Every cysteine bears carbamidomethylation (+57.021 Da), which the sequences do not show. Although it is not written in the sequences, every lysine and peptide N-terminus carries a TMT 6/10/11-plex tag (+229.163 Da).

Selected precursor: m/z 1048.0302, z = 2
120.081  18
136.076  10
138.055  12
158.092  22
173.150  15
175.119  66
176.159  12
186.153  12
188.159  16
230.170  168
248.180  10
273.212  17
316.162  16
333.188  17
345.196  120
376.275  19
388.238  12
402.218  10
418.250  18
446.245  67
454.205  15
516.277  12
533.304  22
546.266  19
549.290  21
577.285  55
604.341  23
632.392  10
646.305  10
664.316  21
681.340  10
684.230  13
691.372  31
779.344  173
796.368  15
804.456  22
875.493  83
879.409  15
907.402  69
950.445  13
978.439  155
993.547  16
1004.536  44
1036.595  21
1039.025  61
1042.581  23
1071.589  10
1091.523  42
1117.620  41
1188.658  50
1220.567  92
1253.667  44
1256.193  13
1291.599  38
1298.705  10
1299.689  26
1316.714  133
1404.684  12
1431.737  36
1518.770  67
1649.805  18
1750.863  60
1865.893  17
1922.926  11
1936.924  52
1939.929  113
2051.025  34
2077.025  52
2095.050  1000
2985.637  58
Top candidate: DTMSDQALEALSASLGTR
Match confidence: very high
Backbone bonds with an ion: 15 of 17
Source protein: Calpastatin (CAST, P20810)
Protein's organism: Homo sapiens
Stretches of unproven order: S14-L15, G16-T17
Matched peaks:
| m/z | ion |
|---|---|
| 175.119 | y1 |
| 333.188 | y3 |
| 533.304 | y5 |
| 604.341 | y6 |
| 691.372 | y7 |
| 804.456 | y8 |
| 875.493 | y9 |
| 1004.536 | y10 |
| 1117.620 | y11 |
| 1188.658 | y12 |
| 1316.714 | y13 |
| 1431.737 | y14 |
| 1518.770 | y15 |
| 1750.863 | y17 |
| 345.196 | b1 |
| 446.245 | b2 |
| 577.285 | b3 |
| 664.316 | b4 |
| 779.344 | b5 |
| 907.402 | b6 |
| 978.439 | b7 |
| 1091.523 | b8 |
| 1220.567 | b9 |
| 1291.599 | b10 |
| 1404.684 | b11 |
| 158.092 | y1-17 |
| 316.162 | y3-17 |
| 516.277 | y5-17 |
| 1298.705 | y13-18 |
| 1299.689 | y13-17 |
| 646.305 | b4-18 |
| 418.250 | a2 |
| 549.290 | a3 |
| 879.409 | a6 |
| 950.445 | a7 |
| 1039.025 | prec-18^2 |
| 2095.050 | prec |
| 230.170 | whole tag |

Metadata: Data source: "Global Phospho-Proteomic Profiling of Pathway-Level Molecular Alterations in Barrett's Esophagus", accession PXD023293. The biological source of the sample is Homo sapiens. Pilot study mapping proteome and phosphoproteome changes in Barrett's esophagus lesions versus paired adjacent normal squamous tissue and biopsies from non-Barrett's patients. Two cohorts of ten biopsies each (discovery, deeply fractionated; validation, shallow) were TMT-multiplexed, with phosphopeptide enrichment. Sample conditions: material: esophageal biopsy; multiplexed: Barrett's esophagus, paired adjacent normal and non-Barrett's control biopsies. Enzymatic digestion was performed using trypsin. Instrument used: Q Exactive HF-X. Note that fragments of known charge are reported as if singly charged.